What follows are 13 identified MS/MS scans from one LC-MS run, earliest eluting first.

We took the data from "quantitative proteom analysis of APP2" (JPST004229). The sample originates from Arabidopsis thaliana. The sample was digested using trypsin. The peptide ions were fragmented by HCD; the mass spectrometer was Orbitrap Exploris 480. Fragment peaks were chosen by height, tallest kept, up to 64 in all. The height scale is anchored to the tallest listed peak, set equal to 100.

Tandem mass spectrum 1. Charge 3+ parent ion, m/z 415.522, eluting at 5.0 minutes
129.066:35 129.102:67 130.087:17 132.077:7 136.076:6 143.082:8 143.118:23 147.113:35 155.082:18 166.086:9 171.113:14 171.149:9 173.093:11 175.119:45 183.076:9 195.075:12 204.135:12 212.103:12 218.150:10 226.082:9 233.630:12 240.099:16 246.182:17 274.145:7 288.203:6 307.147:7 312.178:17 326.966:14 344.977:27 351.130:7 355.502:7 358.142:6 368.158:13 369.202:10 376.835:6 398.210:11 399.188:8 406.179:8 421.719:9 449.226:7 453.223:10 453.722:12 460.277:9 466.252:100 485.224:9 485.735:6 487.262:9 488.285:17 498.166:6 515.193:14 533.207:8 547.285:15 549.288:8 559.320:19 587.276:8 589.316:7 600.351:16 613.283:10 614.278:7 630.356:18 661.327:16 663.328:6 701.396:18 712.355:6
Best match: EQQM[Oxidation]VM[Oxidation]PGHR, high
Calculated mass: 1243.5438 Da; Explained intensity: 29%; Neutral mass: 1243.544 Da
Matched peaks: y4 = 466.252, y1 = 175.119, y2 = 312.178, b2-H2O = 240.099, b4-H2O = 515.193, b3-H2O = 368.158, y4++ = 233.630, y5 = 613.283, y3 = 369.202, y5-CH4SO = 549.288, b4 = 533.207, y5++ = 307.147, y4-NH3 = 449.226, y6 = 712.355

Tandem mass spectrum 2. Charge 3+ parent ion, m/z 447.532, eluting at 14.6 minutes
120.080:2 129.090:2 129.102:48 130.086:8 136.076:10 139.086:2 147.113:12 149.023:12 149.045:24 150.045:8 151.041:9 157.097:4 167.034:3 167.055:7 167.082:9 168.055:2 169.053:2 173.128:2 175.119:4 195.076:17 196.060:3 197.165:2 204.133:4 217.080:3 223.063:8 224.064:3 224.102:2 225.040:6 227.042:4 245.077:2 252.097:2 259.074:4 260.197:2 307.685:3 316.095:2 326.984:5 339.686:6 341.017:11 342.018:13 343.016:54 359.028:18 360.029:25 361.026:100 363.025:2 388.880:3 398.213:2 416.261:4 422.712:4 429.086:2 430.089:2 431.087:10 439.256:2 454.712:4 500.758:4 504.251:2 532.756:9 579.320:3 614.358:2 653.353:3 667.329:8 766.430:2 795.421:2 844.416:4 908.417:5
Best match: EM[Oxidation]GVDDDRLM[Oxidation]K, fairly high
Calculated mass: 1339.5748 Da; Explained intensity: 21%; Protein: Arginase 2, chloroplastic/mitochondrial (ARGAH2, Q9ZPF5); Neutral mass: 1339.574 Da
Matched peaks: y1-H2O = 129.102, y1 = 147.113, y9++ = 532.756, y1-NH3 = 130.086, y5++ = 339.686, y7 = 908.417, y9-CH4SO++ = 500.758, b2-H2O = 259.074, y7-CH4SO = 844.416, y7++ = 454.712, y7-CH4SO++ = 422.712, y5-CH4SO++ = 307.685, y8++ = 504.251, b3-H2O = 316.095

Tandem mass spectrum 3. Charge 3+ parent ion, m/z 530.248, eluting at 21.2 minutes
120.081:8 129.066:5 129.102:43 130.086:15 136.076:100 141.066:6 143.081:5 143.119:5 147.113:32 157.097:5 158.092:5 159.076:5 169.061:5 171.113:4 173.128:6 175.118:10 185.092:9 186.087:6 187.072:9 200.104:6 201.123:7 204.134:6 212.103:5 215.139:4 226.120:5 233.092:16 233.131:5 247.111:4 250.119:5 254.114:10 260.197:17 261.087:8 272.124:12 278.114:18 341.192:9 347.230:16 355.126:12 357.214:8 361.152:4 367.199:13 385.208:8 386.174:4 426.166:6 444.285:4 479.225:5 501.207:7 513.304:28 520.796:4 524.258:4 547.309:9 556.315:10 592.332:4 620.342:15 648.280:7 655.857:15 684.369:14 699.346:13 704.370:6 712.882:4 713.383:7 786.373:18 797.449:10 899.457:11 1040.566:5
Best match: EGADAVM[Oxidation]LSGETAHGK, fairly high
Calculated mass: 1587.7199 Da; Explained intensity: 27%; Neutral mass: 1587.722 Da
Matched peaks: y1-H2O = 129.102, y1 = 147.113, y8 = 786.373, y1-NH3 = 130.086, y7 = 699.346, b4-H2O = 355.126, y9 = 899.457, y3 = 341.192, b2 = 187.072, y2 = 204.134, b5-H2O = 426.166, b2-H2O = 169.061, a2 = 159.076

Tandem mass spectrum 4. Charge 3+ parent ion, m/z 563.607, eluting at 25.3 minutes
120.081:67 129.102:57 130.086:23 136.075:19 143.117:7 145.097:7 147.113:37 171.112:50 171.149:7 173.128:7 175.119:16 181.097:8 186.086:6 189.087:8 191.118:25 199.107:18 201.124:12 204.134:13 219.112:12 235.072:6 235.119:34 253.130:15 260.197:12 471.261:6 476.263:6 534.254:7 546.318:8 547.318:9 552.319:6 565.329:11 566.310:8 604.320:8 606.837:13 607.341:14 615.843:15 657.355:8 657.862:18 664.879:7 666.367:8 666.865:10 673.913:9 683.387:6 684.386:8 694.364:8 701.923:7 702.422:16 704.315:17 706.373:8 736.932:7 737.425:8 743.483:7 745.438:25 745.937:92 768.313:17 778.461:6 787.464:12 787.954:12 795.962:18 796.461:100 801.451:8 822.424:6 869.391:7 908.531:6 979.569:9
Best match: FAPHIQQVSM[Oxidation]ESNGK, high
Calculated mass: 1687.7988 Da; Explained intensity: 30%; Neutral mass: 1687.799 Da
Matched peaks: imm(F) = 120.081, y1-H2O = 129.102, y1 = 147.113, a2 = 191.118, y1-NH3 = 130.086, y7-CH4SO = 704.315, y7 = 768.313, y2 = 204.134, b2 = 219.112, a6 = 666.367, b6 = 694.364, int(PHIQQ) = 604.320, b5 = 566.310, y5 = 534.254, int(PHIQ) = 476.263, b7 = 822.424

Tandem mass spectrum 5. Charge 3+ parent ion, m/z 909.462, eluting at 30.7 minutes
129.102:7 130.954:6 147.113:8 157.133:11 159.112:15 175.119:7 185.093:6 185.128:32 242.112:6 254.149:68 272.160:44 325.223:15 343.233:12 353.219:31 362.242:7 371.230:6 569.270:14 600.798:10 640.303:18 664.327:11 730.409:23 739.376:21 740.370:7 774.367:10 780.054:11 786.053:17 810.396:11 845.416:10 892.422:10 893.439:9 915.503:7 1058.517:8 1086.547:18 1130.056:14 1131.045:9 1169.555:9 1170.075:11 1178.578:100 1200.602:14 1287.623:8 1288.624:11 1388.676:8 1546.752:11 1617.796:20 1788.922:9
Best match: LASVPSGGGGGVAVASATSGGGGGGGAPAAESKK, fairly high
Calculated mass: 2725.3631 Da; Explained intensity: 70%; Neutral mass: 2725.364 Da
Matched peaks: y30++ = 1178.578, b3-H2O = 254.149, b3 = 272.160, b2 = 185.128, b4-H2O = 353.219, y7 = 730.409, y20 = 1617.796, y13 = 1086.547, y29++ = 1130.056, y15 = 1200.602, a4 = 343.233, y30-NH3++ = 1170.075, y16 isotope = 1288.624, a2 = 157.133, y19 = 1546.752, y15++ = 600.798, y30-H2O++ = 1169.555, y16 = 1287.623, y17 = 1388.676, y1 = 147.113, y10 = 915.503, y1-H2O = 129.102, y3 = 362.242, b4 = 371.230, int(PSG) = 242.112, int(PS) = 185.093

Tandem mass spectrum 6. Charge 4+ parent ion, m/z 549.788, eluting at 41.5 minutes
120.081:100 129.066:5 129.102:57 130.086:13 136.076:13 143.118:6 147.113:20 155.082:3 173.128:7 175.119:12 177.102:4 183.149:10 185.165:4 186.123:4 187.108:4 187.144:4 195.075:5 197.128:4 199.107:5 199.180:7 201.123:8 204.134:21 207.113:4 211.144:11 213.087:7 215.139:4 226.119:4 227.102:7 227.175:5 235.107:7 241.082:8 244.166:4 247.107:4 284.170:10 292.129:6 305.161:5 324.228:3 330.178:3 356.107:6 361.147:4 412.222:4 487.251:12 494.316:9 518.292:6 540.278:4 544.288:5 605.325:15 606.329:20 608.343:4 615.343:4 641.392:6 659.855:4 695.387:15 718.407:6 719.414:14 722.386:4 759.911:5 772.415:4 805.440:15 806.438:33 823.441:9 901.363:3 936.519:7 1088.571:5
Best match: EEDFSNKSPLLLQSNPIHK, fairly high
Calculated mass: 2195.1222 Da; Explained intensity: 45%; Neutral mass: 2195.123 Da
Matched peaks: imm(F) = 120.081, y1-H2O = 129.102, y1 = 147.113, y6 = 695.387, y7-H2O = 805.440, y1-NH3 = 130.086, y2 = 284.170, y7 = 823.441, y4 = 494.316, b2-H2O = 241.082, y8 = 936.519, b3-H2O = 356.107, y7++ = 412.222, y5 = 608.343, int(SNK) = 330.178, int(PLL) = 324.228
Probable second peptide in the scan: SGFSLSTIER, charge 2, m/z 548.79; its peaks: y1 = 175.119, b3 = 292.129, y4 = 518.292, y5 = 605.325, y6 = 718.407

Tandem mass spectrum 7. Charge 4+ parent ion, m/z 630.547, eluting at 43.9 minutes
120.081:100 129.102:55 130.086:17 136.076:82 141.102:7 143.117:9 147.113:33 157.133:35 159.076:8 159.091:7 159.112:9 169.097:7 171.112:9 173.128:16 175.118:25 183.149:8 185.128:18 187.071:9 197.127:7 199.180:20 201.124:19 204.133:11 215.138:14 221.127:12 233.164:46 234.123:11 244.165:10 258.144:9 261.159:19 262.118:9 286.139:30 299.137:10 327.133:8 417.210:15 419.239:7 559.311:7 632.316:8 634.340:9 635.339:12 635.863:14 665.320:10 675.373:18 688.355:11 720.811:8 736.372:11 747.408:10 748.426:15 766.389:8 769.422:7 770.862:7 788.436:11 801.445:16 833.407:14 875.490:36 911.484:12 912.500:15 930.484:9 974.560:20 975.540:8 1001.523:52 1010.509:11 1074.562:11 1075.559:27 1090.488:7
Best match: TDKEGWYPPGHGDVFPALM[Oxidation]NSGK, fairly high
Calculated mass: 2518.1587 Da; Explained intensity: 33%; Neutral mass: 2518.159 Da
Matched peaks: imm(F) = 120.081, imm(Y) = 136.076, y1-H2O = 129.102, y1 = 147.113, y1-NH3 = 130.086, y8++ = 417.210, y8 = 833.407, y7 = 736.372, y2 = 204.133, y6 = 665.320, b13++ = 720.811, y8-CH4SO = 769.422, imm(W) = 159.091

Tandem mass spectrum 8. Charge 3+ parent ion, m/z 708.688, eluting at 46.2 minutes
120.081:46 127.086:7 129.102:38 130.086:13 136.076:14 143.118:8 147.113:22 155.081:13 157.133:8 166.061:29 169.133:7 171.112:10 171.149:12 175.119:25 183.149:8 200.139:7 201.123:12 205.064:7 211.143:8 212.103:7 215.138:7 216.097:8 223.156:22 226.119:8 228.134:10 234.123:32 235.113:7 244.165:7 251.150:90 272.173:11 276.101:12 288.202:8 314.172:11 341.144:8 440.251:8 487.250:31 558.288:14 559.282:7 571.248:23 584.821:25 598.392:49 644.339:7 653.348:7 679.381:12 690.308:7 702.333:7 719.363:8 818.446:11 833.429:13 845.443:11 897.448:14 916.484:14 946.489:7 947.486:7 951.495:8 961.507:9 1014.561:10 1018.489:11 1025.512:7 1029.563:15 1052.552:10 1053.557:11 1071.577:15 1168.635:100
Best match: VSGPVVVADGM[Oxidation]AGAAM[Oxidation]YELVR, fairly high
Calculated mass: 2123.0391 Da; Explained intensity: 10%; Protein: V-type proton ATPase catalytic subunit A (VHA-A, O23654); Neutral mass: 2123.042 Da
Matched peaks: y1 = 175.119, y7 = 897.448, imm(Y) = 136.076, y5 = 679.381, y9-CH4SO = 961.507, b3-H2O = 226.119, b5 = 440.251, y9 = 1025.512

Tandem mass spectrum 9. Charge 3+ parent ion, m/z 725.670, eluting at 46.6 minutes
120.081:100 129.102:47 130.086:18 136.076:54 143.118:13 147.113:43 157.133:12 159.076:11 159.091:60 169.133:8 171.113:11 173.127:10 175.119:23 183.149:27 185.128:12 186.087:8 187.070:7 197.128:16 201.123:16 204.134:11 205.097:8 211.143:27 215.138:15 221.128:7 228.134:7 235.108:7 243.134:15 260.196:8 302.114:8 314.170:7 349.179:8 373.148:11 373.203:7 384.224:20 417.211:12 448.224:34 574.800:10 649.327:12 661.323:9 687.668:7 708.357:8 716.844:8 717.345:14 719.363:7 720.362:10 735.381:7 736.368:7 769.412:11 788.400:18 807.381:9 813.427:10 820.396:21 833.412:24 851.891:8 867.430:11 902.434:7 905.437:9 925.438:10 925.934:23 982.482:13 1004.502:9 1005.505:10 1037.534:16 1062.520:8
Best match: EGWYPPGHGDVFPALM[Oxidation]NSGK, fairly high
Calculated mass: 2173.9891 Da; Explained intensity: 45%; Neutral mass: 2173.988 Da
Matched peaks: imm(F) = 120.081, imm(W) = 159.091, imm(Y) = 136.076, y1-H2O = 129.102, y1 = 147.113, y8 = 833.412, y16++ = 820.396, y16-CH4SO++ = 788.400, y1-NH3 = 130.086, y8++ = 417.211, y8-CH4SO = 769.412, y2 = 204.134, a2 = 159.076, b3 = 373.148, y10-NH3 = 1062.520, b2 = 187.070, y7 = 736.368

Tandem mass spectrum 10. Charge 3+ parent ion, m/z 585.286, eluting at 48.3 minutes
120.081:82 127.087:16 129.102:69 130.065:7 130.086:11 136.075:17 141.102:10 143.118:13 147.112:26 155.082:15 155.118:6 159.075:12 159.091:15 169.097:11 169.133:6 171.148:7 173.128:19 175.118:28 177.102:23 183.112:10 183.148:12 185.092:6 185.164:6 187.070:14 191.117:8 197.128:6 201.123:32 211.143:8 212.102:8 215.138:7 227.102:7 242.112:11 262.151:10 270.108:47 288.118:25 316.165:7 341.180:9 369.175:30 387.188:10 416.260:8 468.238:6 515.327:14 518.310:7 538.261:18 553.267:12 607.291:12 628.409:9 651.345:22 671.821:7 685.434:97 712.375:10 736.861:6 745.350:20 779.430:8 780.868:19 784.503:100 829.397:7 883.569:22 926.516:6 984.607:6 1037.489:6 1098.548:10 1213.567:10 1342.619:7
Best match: GPSIWDSFSEKFPEK, fairly high
Calculated mass: 1752.8359 Da; Explained intensity: 25%; Neutral mass: 1752.836 Da
Matched peaks: imm(F) = 120.081, y1-H2O = 129.102, y1 = 147.112, a2 = 127.087, imm(W) = 159.091, b2 = 155.082, y10++ = 607.291, y1-NH3 = 130.086, b3 = 242.112, y10 = 1213.567, y9 = 1098.548
Probable second peptide in the scan: DATVVGLVLQR, charge 2, m/z 585.85; its peaks: y1 = 175.118, b2 = 187.070, b3 = 288.118, b4 = 387.188, y3 = 416.260, y4 = 515.327, y5 = 628.409, y6 = 685.434, y7 = 784.503, y8 = 883.569

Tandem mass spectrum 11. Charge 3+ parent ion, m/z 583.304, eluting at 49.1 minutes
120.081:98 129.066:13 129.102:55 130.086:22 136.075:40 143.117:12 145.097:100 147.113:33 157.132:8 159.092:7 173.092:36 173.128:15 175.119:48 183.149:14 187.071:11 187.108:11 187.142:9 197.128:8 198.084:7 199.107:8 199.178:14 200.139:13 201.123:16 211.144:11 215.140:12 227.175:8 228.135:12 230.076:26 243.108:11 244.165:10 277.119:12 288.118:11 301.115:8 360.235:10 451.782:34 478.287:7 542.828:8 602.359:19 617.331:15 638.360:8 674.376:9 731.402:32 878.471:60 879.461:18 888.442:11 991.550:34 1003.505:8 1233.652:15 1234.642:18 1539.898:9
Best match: TADNINQLFEEIGKR, high
Calculated mass: 1746.8901 Da; Explained intensity: 55%; Neutral mass: 1746.890 Da
Matched peaks: a2 = 145.097, imm(F) = 120.081, y7 = 878.471, y1 = 175.119, b2 = 173.092, y8 = 991.550, y6 = 731.402, int(DN) = 230.076, y5 = 602.359, y10 = 1233.652, y10++ = 617.331, int(NI-CO) = 200.139, int(FE) = 277.119, int(NI) = 228.135, b3 = 288.118, int(NQ) = 243.108, int(AD) = 187.071, y3 = 360.235, int(ADN) = 301.115

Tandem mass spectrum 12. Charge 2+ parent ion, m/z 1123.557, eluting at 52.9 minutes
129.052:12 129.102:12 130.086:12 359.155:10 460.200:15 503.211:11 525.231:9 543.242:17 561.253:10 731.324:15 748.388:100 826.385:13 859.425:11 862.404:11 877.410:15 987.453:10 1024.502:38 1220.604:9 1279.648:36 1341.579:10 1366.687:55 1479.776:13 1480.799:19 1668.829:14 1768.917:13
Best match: SSTTTTSTLSGVVFEPFEEVK, fairly high
Calculated mass: 2245.1002 Da; Explained intensity: 69%; Protein: Ferritin-3, chloroplastic (FER3, Q9LYN2); Neutral mass: 2245.099 Da
Matched peaks: y6 = 748.388, y12 = 1366.687, y8 = 1024.502, y11 = 1279.648, b5-H2O = 460.200, y13 = 1479.776, y16 = 1768.917, y1-NH3 = 130.086, y1-H2O = 129.102, y7-H2O = 859.425, int(EPFE) = 503.211, b4-H2O = 359.155, b6-H2O = 561.253

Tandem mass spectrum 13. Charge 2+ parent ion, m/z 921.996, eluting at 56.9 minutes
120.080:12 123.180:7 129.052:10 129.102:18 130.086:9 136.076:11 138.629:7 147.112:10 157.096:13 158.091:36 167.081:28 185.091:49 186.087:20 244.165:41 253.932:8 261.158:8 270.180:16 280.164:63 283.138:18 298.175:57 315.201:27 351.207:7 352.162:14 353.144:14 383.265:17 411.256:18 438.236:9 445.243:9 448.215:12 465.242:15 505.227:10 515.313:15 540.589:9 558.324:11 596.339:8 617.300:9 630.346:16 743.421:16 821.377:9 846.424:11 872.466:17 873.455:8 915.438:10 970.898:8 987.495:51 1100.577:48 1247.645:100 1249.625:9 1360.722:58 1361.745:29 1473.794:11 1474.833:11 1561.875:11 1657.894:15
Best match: NAPSIIFIDEIDSIAPK, high
Calculated mass: 1841.9775 Da; Explained intensity: 68%; Neutral mass: 1841.977 Da
Matched peaks: y11 = 1247.645, y12 = 1360.722, y3-NH3 = 298.175, y9 = 987.495, int(PS) = 185.091, y2 = 244.165, a2 = 158.091, int(PS-H2O) = 167.081, y3 = 315.201, b2 = 186.087, b3 = 283.138, y4-NH3 = 411.256, y1-H2O = 129.102, y8 = 872.466, y6 = 630.346, y7 = 743.421, y15 = 1657.894, y5 = 515.313, b5-H2O = 465.242, b4-H2O = 352.162, b4-NH3 = 353.144, int(PS-CO) = 157.096, imm(F) = 120.080, y13 = 1473.794, int(PSIIF) = 558.324, y1 = 147.112, int(FIDE) = 505.227, y1-NH3 = 130.086, int(IF) = 261.158, b6 = 596.339